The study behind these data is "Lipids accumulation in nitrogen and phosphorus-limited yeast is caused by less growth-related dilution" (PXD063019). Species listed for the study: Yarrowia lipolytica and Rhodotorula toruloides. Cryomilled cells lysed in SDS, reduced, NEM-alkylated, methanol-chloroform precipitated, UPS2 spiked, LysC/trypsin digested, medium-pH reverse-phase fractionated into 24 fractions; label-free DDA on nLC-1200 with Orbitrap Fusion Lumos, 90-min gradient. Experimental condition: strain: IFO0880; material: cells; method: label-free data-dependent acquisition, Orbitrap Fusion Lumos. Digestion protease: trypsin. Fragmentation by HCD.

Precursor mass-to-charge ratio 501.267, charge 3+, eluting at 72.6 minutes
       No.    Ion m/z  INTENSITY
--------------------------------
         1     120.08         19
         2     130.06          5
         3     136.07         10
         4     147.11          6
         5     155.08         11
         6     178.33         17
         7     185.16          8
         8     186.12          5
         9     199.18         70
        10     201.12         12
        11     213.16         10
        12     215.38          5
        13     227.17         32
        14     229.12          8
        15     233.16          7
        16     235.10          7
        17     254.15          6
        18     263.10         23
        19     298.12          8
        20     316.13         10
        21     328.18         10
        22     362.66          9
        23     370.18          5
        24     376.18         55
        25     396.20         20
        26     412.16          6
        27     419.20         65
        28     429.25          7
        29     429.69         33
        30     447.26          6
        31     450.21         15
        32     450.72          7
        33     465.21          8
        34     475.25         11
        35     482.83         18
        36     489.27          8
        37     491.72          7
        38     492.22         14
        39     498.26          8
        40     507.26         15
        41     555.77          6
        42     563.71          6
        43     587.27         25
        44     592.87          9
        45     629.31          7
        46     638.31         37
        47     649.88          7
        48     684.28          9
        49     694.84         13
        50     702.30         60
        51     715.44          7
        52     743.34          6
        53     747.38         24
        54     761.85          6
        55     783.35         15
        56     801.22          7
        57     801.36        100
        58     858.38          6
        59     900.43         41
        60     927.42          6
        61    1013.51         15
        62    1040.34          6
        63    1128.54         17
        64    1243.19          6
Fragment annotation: 147.11 [y1] | 450.21 [y4] | 587.27 [y5] | 702.30 [y6] | 801.36 [y7] | 900.43 [y8] | 450.72 [y8^2] | 1013.51 [y9] | 507.26 [y9^2] | 1128.54 [y10] | 638.31 [y11^2] | 694.84 [y12^2] | 227.17 [b2] | 489.27 [b4] | 684.28 [y6-H2O] | 783.35 [y7-H2O] | 498.26 [y9-H2O^2] | 555.77 [y10-H2O^2] | 199.18 [a2] | 185.16 [internal LV-CO] | 201.12 [internal DL-CO] | 213.16 [internal LV] | 229.12 [internal DL] | 235.10 [internal FD-CO] | 263.10 [internal FD] | 328.18 [internal DLV] | 376.18 [internal LFD] | 475.25 [internal FDLV] | 120.08 [imm(F)]
Ranked matches:
1) ILFDLVVN[+0.9840]HTSDK (99%)
PTMs: deamidation on N8; Monoisotopic mass: 1500.7824 Da; Intensity explained: 63%; Cleavages seen: 10 of 12; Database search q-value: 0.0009; Stretches of unproven order: T10-D12